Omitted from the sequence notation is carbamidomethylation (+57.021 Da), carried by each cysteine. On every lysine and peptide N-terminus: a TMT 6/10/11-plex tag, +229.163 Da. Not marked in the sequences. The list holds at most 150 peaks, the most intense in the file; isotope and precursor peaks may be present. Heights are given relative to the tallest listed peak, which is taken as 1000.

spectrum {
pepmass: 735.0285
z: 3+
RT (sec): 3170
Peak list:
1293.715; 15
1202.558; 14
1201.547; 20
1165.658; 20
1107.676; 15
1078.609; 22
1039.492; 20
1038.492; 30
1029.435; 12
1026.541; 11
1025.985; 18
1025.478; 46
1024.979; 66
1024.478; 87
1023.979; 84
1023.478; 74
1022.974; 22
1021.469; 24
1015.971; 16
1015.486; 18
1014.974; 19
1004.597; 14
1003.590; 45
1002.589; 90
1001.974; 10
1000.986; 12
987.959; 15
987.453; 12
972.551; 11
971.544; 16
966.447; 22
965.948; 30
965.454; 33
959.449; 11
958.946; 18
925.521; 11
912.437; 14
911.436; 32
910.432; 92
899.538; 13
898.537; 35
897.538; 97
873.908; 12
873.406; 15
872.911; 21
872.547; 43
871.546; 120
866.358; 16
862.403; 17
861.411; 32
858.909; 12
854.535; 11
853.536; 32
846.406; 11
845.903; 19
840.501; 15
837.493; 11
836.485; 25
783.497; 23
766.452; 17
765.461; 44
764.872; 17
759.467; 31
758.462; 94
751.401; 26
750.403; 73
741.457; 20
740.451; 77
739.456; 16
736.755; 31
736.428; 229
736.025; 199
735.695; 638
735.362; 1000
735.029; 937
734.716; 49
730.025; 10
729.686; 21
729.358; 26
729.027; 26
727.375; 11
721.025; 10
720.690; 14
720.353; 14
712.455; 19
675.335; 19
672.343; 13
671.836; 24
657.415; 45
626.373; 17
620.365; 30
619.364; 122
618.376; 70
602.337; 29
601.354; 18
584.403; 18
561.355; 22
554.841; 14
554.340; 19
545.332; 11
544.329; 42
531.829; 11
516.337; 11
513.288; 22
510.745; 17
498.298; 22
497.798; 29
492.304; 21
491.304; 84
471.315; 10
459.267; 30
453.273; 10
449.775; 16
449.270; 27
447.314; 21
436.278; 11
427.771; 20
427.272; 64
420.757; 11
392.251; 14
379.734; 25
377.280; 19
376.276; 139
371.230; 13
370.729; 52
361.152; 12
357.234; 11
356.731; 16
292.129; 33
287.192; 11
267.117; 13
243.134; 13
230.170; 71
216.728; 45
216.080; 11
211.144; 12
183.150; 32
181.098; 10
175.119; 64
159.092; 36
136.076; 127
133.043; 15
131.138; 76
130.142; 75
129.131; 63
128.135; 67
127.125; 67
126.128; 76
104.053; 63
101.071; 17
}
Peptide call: GPELLTMW(+15.99)FGESEANVR, carrying a sodium ion in place of a proton (+21.982 Da) at an undetermined site (0.45); alternatively GPELLTM(+15.99)WFGESEANVR with a sodium ion in place of a proton (+21.982 Da) (unlocalised) (0.30)
Fragment matches (first sequence): {"735.36": "parent+++ isotope", "735.03": "parent+++", "735.70": "parent+++ 2nd isotope", "736.03": "parent+++ 3rd isotope", "126.13": "reporter", "131.14": "reporter", "130.14": "reporter", "230.17": "whole tag", "128.14": "reporter", "127.13": "reporter", "175.12": "y1", "129.13": "reporter", "104.05": "M immonium", "159.09": "W immonium", "459.27": "y4", "729.03": "parent-H2O+++", "729.36": "parent-H2O+++ isotope", "513.29": "b3", "729.69": "parent-H2O+++ 2nd isotope", "845.90": "y14++", "958.95": "y16++", "626.37": "b4", "866.36": "y8-NH3", "739.46": "b5", "971.54": "b7", "840.50": "b6", "959.45": "y16++ isotope", "287.19": "b1", "846.41": "y14++ isotope", "972.55": "b7 isotope", "730.03": "parent-H2O+++ 3rd isotope"}

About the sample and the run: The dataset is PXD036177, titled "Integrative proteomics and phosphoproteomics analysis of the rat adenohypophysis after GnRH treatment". The sample derives from Rattus norvegicus. Sample conditions: material: adenohypophysis; multiplexed conditions: negative control and GnRH (gonadorelin) treated. Proteins were subjected to digestion with trypsin. Acquisition: HCD on Q Exactive HF.